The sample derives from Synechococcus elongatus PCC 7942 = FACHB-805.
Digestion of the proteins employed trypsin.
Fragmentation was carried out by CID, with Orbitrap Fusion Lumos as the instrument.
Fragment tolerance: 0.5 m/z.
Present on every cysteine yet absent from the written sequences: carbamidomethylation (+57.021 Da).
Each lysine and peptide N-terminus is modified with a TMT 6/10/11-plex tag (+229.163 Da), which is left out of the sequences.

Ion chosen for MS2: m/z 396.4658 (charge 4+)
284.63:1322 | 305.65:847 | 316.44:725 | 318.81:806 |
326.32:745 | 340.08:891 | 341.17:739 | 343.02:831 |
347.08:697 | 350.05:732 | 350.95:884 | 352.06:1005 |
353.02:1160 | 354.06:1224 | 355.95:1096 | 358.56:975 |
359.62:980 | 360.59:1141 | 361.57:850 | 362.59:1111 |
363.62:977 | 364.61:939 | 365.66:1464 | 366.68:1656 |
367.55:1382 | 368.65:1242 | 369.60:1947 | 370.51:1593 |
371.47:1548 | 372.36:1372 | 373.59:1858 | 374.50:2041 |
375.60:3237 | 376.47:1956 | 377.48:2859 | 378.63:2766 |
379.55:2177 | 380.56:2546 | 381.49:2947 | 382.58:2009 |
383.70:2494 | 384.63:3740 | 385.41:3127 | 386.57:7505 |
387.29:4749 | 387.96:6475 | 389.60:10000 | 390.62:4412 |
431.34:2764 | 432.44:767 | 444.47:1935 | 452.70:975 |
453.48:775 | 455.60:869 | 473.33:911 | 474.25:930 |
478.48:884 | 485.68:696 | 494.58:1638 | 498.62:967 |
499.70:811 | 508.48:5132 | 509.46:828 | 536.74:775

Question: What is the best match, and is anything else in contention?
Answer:
* RSYPPGQHGQAR, 95%

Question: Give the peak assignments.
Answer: 386.57 b1+; 508.48 b7++; 431.34 y4+; 374.50 y3+; 432.44 y4+ 13C

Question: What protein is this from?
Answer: Small ribosomal subunit protein uS4 (rpsD, Q31N52), residues 28 to 39.

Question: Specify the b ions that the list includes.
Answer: b1 and b7.

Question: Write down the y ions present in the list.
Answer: y3 and y4.

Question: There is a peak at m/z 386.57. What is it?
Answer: mz=386.57; ion=b1+; description=the first residue (R), charge 1+